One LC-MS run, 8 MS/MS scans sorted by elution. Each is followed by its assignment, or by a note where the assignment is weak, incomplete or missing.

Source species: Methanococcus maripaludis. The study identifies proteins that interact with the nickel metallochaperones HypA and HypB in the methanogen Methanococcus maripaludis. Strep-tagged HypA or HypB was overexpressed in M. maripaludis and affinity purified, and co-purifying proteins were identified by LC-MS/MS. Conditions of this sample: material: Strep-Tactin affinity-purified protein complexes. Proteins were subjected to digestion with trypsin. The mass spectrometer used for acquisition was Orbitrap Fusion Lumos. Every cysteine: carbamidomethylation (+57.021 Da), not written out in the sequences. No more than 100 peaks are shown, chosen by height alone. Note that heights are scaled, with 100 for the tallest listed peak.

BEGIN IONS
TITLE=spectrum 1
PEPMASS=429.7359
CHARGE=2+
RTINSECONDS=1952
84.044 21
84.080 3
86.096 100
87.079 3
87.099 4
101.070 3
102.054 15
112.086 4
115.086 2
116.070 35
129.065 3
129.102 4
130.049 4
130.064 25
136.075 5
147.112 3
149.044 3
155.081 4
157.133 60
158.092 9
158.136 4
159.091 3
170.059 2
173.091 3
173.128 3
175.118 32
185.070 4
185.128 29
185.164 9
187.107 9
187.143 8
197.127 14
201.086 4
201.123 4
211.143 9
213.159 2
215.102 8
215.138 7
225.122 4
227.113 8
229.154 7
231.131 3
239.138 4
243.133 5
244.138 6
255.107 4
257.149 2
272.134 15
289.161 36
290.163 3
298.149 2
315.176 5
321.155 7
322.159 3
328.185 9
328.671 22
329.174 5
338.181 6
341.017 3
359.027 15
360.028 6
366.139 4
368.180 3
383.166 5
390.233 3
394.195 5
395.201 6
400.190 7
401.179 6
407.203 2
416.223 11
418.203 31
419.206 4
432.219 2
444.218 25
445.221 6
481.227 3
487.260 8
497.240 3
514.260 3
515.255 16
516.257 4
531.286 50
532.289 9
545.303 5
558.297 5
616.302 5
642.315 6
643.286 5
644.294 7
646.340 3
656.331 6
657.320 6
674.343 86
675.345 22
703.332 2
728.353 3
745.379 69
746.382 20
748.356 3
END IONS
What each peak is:
175.12 y1 +R
289.16 y2 +N
418.20 y3 +E
531.29 y4 +L
674.34 y5 +E[Methyl]
745.38 y6 +A
185.13 b2 +LA
328.19 b3 +E[Methyl]
158.09 y1-NH3
272.13 y2-NH3
400.19 y3-H2O
401.18 y3-NH3
514.26 y4-NH3
656.33 y5-H2O
657.32 y5-NH3
328.67 y5-H2O++
728.35 y6-NH3
157.13 a2
187.11 internal AE[Methyl]-CO
215.10 internal AE[Methyl]
215.14 internal LE-CO
225.12 internal LE-H2O
229.15 internal E[Methyl]L-CO
239.14 internal E[Methyl]L-H2O
243.13 internal LE
257.15 internal E[Methyl]L
84.04 imm. E-H2O
86.10 imm. L/I
102.05 imm. E
112.09 imm. R-NH3
87.10 imm. L/I isotope
158.14 a2 isotope
290.16 y2 isotope
329.17 y5-H2O++ isotope
419.21 y3 isotope
532.29 y4 isotope
675.35 y5 isotope
746.38 y6 isotope
Top candidate: LAE[Methyl]LENR
Reliability: 0.90
Lower-ranked matches: nothing close
Calculated mass: 857.4607 Da
Share of listed intensity explained: 66%
Bond coverage: 6 of 6
Observed mass: 857.457 Da
Residues the ladder does not order: none

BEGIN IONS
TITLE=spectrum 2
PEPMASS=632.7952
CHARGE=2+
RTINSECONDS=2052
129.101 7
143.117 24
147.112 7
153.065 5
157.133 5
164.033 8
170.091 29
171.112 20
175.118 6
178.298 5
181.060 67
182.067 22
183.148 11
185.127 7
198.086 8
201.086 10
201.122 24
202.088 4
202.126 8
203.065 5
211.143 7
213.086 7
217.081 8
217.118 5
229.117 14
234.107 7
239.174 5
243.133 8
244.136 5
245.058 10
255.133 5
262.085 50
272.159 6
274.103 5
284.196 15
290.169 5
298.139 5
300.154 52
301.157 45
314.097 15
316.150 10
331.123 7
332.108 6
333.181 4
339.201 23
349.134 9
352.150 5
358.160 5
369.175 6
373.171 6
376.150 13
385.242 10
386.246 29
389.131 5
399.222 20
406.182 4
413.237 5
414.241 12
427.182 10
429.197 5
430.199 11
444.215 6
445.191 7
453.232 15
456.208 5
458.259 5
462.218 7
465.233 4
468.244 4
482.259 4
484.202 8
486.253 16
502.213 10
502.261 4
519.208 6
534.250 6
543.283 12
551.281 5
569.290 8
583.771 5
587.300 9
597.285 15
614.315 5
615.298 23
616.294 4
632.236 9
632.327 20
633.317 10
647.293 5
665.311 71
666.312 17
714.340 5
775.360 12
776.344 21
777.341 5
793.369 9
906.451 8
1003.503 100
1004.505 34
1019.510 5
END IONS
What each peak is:
147.11 y1 +K
290.17 y2 +E[Methyl]
453.23 y3 +Y
665.31 y5 +PD
793.37 y6 +Q
906.45 y7 +L
1003.50 y8 +P
502.26 y8++
262.09 b2 +NM[Oxidation]
129.10 y1-H2O
272.16 y2-H2O
775.36 y6-H2O
776.34 y6-NH3
198.09 b2-CH4SO
245.06 b2-NH3
339.20 internal PLQ
376.15 internal PDY
519.21 internal PDYE[Methyl]
551.28 internal PLQPD
714.34 internal PLQPDY
666.31 y5 isotope
777.34 y6-NH3 isotope
1004.51 y8 isotope
Top candidate: NM[Oxidation]PLQPDYE[Methyl]K
Reliability: 0.90
Lower-ranked matches: nothing close
Calculated mass: 1263.5805 Da
Share of listed intensity explained: 34%
Bond coverage: 7 of 9
Observed mass: 1263.576 Da
Residues the ladder does not order: N1-M2, P6-D7

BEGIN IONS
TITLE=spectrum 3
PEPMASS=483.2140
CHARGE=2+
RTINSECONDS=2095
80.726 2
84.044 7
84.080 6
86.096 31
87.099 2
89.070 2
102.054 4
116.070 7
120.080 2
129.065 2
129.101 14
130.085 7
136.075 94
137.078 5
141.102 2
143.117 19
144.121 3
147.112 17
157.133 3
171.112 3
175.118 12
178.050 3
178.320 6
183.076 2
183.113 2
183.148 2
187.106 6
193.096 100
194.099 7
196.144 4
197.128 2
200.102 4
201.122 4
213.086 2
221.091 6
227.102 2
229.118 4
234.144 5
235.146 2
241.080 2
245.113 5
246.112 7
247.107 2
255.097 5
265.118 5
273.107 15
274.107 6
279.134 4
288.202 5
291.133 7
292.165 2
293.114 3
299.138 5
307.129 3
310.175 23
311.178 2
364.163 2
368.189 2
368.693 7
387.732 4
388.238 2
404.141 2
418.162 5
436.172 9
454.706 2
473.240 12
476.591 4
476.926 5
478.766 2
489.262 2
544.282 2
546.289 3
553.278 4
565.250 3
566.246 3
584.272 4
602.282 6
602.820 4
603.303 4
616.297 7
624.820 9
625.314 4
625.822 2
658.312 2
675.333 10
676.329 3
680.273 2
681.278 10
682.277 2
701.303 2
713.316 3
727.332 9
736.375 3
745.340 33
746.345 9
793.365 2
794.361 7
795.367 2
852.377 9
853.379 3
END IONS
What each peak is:
147.11 y1 +K
310.18 y2 +Y
473.24 y3 +Y
602.28 y4 +E
745.34 y5 +E[Methyl]
454.71 y6++ +Y
221.09 b2 +GY
129.10 y1-H2O
130.09 y1-NH3
292.17 y2-H2O
584.27 y4-H2O
727.33 y5-H2O
193.10 a2
245.11 internal E[Methyl]E-CO
255.10 internal E[Methyl]E-H2O
265.12 internal EY-CO
273.11 internal E[Methyl]E
279.13 internal YE[Methyl]-CO
293.11 internal EY
307.13 internal YE[Methyl]
418.16 internal YE[Methyl]E-H2O
436.17 internal YE[Methyl]E
84.04 imm. E-H2O
84.08 imm. K-NH3
102.05 imm. E
136.08 imm. Y
137.08 imm. Y isotope
194.10 a2 isotope
311.18 y2 isotope
746.35 y5 isotope
Top candidate: GYE[Methyl]EYYK
Reliability: 0.80
Lower-ranked matches: GYEE[Methyl]YYK (0.10)
Protein match: H(2)/formate:CoB-CoM heterodisulfide,ferredoxin reductase subunit A (hdrA, Q6LWL2)
Position in protein: 436-442
Observed mass: 964.413 Da

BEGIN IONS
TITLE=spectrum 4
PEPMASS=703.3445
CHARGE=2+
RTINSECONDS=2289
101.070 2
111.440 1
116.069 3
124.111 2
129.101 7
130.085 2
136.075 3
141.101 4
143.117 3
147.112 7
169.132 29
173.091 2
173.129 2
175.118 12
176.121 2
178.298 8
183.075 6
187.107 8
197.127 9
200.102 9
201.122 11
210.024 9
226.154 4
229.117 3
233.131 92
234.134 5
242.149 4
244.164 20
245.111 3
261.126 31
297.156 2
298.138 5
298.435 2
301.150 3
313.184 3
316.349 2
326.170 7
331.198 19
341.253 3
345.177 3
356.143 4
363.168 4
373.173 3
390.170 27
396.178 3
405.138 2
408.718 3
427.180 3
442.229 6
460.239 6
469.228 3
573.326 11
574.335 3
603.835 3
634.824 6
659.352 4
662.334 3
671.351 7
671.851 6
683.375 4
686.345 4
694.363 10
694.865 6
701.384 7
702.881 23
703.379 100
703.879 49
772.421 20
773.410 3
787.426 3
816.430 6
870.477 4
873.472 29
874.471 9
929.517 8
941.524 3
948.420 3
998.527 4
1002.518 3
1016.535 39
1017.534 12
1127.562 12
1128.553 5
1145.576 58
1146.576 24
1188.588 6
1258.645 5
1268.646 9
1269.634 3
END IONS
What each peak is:
147.11 y1 +K
244.16 y2 +P
331.20 y3 +S
460.24 y4 +E
573.33 y5 +I
701.38 y6 +Q
772.42 y7 +A
873.47 y8 +T
1016.54 y9 +E[Methyl]
1145.58 y10 +E
1258.65 y11 +I
261.13 b2 +M[Oxidation]I
390.17 b3 +E
129.10 y1-H2O
130.09 y1-NH3
226.15 y2-H2O
313.18 y3-H2O
442.23 y4-H2O
683.38 y6-H2O
998.53 y9-H2O
1127.56 y10-H2O
197.13 b2-CH4SO
326.17 b3-CH4SO
469.23 b4-CH4SO
233.13 a2
671.35 precursor-CH4SO++
173.09 internal TA
200.10 internal AQ
242.15 internal QI
245.11 internal E[Methyl]T
301.15 internal TAQ
101.07 imm. Q
234.13 a2 isotope
671.85 precursor-CH4SO++ isotope
874.47 y8 isotope
1017.53 y9 isotope
1146.58 y10 isotope
Top candidate: M[Oxidation]IEE[Methyl]TAQIESPK
Reliability: 0.90
Lower-ranked matches: nothing close
Calculated mass: 1404.6806 Da
Share of listed intensity explained: 56%
Bond coverage: 11 of 11
Observed mass: 1404.674 Da
Residues the ladder does not order: none

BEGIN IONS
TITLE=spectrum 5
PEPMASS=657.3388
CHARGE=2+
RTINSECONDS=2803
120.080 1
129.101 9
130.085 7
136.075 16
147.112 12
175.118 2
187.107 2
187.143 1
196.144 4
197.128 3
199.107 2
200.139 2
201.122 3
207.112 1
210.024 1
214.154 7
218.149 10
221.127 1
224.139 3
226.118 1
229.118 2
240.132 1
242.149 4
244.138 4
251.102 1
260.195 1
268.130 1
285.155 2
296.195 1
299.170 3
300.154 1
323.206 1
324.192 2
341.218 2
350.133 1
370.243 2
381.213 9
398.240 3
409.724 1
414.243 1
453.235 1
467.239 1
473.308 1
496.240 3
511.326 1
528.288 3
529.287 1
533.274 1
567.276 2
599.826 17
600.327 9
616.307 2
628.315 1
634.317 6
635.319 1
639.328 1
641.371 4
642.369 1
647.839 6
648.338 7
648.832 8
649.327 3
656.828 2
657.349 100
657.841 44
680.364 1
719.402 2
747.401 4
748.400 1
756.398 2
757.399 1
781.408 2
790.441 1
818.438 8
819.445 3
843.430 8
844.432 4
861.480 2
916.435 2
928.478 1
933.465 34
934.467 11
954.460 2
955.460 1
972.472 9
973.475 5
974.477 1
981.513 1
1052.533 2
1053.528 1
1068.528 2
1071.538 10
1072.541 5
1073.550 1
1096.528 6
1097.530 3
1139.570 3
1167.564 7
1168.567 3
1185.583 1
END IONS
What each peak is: nothing assigned
Top candidate: not identified
Observed mass: 1312.663 Da

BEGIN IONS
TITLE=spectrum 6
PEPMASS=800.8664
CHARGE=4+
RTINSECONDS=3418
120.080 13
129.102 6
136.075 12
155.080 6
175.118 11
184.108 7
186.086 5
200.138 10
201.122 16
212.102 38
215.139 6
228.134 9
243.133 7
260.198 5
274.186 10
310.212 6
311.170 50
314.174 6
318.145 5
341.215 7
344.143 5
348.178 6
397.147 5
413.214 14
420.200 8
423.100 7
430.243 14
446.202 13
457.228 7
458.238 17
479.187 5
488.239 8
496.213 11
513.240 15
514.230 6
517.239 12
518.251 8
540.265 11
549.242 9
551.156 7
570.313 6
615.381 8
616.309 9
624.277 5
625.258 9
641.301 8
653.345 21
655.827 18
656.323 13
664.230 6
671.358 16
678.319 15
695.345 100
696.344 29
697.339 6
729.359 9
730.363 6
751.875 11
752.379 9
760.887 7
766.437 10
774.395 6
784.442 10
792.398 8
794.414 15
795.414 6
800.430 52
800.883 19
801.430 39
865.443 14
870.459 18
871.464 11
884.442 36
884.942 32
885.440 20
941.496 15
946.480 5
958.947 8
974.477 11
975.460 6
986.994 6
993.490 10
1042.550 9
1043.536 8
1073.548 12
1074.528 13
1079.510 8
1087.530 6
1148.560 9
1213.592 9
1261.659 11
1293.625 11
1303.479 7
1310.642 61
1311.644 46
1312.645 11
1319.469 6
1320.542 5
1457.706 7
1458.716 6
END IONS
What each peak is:
413.21 y3 +HEK
695.35 y6 +PAN
348.18 y6++
794.41 y7 +V
865.44 y8 +A
1213.59 y11 +GYQ
1310.64 y12 +P
655.83 y12++
1457.71 y13 +F
729.36 y13++
884.44 y16++ +PNV
186.09 b2 +GQ
513.24 b5 +NNV
641.30 b6 +Q
129.10 y1-H2O
678.32 y6-NH3
1293.63 y12-NH3
397.15 b4-NH3
496.21 b5-NH3
624.28 b6-NH3
311.17 internal PNV
318.15 internal PGY
420.20 internal PANH
423.10 internal CDM[Oxidation]
446.20 internal PGYQ
458.24 internal PNVF
517.24 internal PGYQA
549.24 internal PANHE
616.31 internal PGYQAV
120.08 imm. F
136.08 imm. Y
656.32 y12++ isotope
696.34 y6 isotope
795.41 y7 isotope
884.94 y16++ isotope
885.44 y16++ 2nd isotope
1311.64 y12 isotope
1312.65 y12 2nd isotope
1458.72 y13 isotope
Top candidate: GQNNVQGACDM[Oxidation]GALPNVFPGYQAVPANHEK at M+1
Reliability: 0.55
Lower-ranked matches: GQNNVQ[Deamidated]GACDM[Oxidation]GALPNVFPGYQAVPANHEK (0.30); something unlisted (0.15)
Protein match: F420-dependent formate dehydrogenase 1 subunit alpha (fdhA1, Q6LXQ1)
Position in protein: 326-355
Observed mass: 3199.436 Da (M+1 peak)

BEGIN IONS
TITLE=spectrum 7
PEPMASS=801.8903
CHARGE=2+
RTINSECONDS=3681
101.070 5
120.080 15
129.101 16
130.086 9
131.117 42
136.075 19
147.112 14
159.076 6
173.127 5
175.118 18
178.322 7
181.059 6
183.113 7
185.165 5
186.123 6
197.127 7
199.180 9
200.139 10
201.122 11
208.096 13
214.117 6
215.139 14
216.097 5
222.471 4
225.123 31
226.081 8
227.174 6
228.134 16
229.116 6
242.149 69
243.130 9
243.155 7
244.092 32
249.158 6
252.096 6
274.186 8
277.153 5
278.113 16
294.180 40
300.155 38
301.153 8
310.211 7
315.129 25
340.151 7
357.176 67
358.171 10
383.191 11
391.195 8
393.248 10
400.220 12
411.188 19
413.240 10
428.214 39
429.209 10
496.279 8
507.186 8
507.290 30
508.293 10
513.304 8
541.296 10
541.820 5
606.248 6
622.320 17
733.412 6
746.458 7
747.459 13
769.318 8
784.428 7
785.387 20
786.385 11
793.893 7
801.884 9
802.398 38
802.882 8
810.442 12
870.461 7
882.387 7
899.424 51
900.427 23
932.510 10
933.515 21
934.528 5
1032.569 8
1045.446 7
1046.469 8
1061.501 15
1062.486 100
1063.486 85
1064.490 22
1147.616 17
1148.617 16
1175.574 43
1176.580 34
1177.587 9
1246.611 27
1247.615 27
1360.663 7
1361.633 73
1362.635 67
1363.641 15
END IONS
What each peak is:
147.11 y1 +K
294.18 y2 +F
393.25 y3 +V
507.29 y4 +N
622.32 y5 +N[Deamidated]
785.39 y6 +Y
899.42 y7 +N
1062.49 y8 +Y
1175.57 y9 +L
1246.61 y10 +A
1361.63 y11 +D
242.15 b2 +LQ
357.18 b3 +D
428.21 b4 +A
541.30 b5 +L
129.10 y1-H2O
130.09 y1-NH3
277.15 y2-NH3
882.39 y7-NH3
225.12 b2-NH3
340.15 b3-NH3
411.19 b4-NH3
400.22 a4
513.30 a5
186.12 internal NV-CO
214.12 internal NV
216.10 internal QD-CO
244.09 internal QD
278.11 internal YN
300.16 internal DAL
315.13 internal QDA
391.20 internal LYN
101.07 imm. Q
120.08 imm. F
136.08 imm. Y
508.29 y4 isotope
786.39 y6 isotope
900.43 y7 isotope
1063.49 y8 isotope
1064.49 y8 2nd isotope
1176.58 y9 isotope
1177.59 y9 2nd isotope
1247.62 y10 isotope
1362.64 y11 isotope
1363.64 y11 2nd isotope
Top candidate: LQDALYNYN[Deamidated]NVFK
Reliability: 0.98
Lower-ranked matches: nothing close
Calculated mass: 1601.7726 Da
Share of listed intensity explained: 68%
Bond coverage: 11 of 12
Protein match: Abortive phage infection protein C-terminal domain-containing protein (MMP0481, Q6LZZ2)
Position in protein: 432-444
Observed mass: 1601.766 Da
Residues the ladder does not order: L1-Q2

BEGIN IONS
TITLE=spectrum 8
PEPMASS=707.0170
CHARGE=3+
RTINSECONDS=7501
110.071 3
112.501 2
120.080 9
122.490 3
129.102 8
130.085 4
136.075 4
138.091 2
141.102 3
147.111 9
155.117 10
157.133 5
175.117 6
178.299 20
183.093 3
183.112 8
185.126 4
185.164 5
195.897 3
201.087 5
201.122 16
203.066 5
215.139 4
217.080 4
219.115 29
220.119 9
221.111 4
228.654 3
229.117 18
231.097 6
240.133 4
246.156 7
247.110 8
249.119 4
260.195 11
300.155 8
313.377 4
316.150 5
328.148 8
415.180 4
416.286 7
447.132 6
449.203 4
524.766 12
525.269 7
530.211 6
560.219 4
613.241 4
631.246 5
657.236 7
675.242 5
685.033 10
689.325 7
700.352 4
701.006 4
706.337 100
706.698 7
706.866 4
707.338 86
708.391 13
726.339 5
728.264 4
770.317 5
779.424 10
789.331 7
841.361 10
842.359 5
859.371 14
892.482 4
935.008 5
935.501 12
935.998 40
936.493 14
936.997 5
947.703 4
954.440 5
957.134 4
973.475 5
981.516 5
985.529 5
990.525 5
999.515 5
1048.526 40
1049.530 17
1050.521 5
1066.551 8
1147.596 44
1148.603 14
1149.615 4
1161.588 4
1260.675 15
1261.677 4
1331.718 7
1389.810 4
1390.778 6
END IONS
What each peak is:
147.11 y1 +K
260.20 y2 +I
416.29 y4 +GV
779.42 y7 +AYE
1048.53 y10 +GT[Dehydrated]E
524.77 y10++
1147.60 y11 +V
1260.68 y12 +I
1331.72 y13 +A
229.12 b2 +LD
560.22 b5 +TDD
675.24 b6 +D
859.37 b8 +LA
129.10 y1-H2O
130.09 y1-NH3
657.24 b6-H2O
770.32 b7-H2O
841.36 b8-H2O
954.44 b9-H2O
201.12 a2
701.01 precursor-H2O+++
240.13 internal VGT[Dehydrated]
300.16 internal DLA
415.18 internal DDLA
447.13 internal DTDD
449.20 internal YEGV
136.08 imm. Y
525.27 y10++ isotope
842.36 b8-H2O isotope
1049.53 y10 isotope
1148.60 y11 isotope
1149.62 y11 2nd isotope
1261.68 y12 isotope
Top candidate: LDTDDDLAIVGT[Dehydrated]EAYEGVIK
Reliability: 0.55
Lower-ranked matches: LDTDDDLAIVGTE[Dehydrated]AYEGVIK (0.35)
Protein match: S-layer protein (slp, Q6M088)
Position in protein: 263-282
Observed mass: 2118.029 Da